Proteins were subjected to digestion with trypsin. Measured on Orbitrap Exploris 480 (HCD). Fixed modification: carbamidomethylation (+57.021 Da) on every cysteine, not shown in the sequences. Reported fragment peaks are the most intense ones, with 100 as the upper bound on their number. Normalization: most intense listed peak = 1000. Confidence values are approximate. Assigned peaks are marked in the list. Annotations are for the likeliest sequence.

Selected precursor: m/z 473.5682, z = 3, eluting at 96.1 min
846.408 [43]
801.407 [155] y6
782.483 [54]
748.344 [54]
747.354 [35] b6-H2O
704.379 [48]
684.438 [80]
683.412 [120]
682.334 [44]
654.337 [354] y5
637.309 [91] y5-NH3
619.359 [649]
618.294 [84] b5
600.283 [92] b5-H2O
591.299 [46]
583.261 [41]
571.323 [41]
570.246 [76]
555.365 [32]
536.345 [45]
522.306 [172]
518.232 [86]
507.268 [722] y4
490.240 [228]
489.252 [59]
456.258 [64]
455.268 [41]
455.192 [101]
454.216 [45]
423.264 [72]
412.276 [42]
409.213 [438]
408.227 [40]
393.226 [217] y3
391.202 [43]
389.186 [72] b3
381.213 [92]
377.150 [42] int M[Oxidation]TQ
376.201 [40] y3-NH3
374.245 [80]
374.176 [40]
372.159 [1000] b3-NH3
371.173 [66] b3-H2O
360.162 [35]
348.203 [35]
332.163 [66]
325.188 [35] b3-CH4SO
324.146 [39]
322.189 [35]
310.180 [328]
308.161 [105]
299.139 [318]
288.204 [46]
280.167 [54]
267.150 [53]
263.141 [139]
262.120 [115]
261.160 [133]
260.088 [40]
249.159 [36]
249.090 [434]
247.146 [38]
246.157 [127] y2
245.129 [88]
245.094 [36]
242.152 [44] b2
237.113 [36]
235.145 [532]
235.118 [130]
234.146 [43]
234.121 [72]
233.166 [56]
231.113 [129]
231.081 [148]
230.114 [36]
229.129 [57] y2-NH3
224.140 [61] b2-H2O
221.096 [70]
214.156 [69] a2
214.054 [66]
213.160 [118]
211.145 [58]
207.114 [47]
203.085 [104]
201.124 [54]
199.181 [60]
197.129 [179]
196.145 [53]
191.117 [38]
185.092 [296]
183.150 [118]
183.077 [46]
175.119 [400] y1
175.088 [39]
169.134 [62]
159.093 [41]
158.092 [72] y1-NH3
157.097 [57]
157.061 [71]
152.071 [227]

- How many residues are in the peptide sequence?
  Length: 11 residues.

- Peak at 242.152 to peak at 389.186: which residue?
  Peak-to-peak difference 147.034; matches methionine (M) with oxidation, residue mass 147.035.

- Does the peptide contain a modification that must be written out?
  The answer is yes: oxidation on M3.

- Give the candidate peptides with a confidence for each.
  QIM[Oxidation]TQFFNFAR
Match confidence: 99%
Alternative assignments: none in contention

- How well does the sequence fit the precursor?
  m/z calculated: 473.5677. Resulting error: +1.1 ppm.

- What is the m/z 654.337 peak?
  m/z 654.337, ion y5, the last 5 residues (FNFAR), charge 1+.

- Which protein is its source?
  Vitellogenin (VG, Q27309), residues 548 to 558 (other genes whose proteins hold it: 1).